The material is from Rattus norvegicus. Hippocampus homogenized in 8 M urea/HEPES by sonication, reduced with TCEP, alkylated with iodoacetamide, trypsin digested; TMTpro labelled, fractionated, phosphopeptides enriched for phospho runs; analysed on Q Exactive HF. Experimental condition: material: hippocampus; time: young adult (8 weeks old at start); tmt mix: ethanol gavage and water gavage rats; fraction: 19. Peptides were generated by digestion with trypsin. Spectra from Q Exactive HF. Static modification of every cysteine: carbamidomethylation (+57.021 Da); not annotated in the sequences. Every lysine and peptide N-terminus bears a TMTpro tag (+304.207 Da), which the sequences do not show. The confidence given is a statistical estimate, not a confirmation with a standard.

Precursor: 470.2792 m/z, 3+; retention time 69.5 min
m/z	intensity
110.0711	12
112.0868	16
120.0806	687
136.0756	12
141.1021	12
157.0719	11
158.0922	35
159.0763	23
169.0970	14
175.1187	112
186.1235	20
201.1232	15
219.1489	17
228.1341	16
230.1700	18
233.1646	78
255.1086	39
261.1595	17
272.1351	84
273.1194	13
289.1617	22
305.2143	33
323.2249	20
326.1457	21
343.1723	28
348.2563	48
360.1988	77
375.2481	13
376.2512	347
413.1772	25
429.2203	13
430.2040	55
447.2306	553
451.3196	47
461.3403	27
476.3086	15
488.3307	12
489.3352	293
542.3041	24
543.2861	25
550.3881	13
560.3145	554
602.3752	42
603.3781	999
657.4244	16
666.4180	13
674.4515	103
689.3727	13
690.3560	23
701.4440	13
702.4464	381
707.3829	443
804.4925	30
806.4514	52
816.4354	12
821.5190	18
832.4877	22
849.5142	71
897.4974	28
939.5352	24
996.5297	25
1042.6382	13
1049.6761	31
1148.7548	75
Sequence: AINVFISANR
How sure: high
Modifications: only the fixed ones
Formula: C57[13C]7H106N16[15N]2O17
Theoretical neutral mass: 1407.8159 Da
Precursor mass error: -0.1 ppm
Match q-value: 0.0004
Protein match: Programmed cell death protein 10 (Pdcd10, Q6NX65)
Residues: 185-194
Protein's organism: Rattus norvegicus
Residues the ladder does not order: none
Marked peaks:
112.0868	imm(R-17)
120.0806	imm(F)
158.0922	y1-17
159.0763	internal SA
175.1187	y1
201.1232	internal IS
228.1341	internal IN
233.1646	internal FI-28
255.1086	internal SAN-18
261.1595	internal FI
272.1351	y2-17
273.1194	internal SAN
289.1617	y2
305.2143	whole tag
343.1723	y3-17
348.2563	a1
360.1988	y3
376.2512	b1
429.2203	y4-18
430.2040	y4-17
447.2306	y4
461.3403	a2
489.3352	b2
542.3041	y5-18
543.2861	y5-17
560.3145	y5
603.3781	b3
674.4515	a4
689.3727	y6-18
690.3560	y6-17
702.4464	b4
707.3829	y6
806.4514	y7
821.5190	a5
832.4877	b5-17
849.5142	b5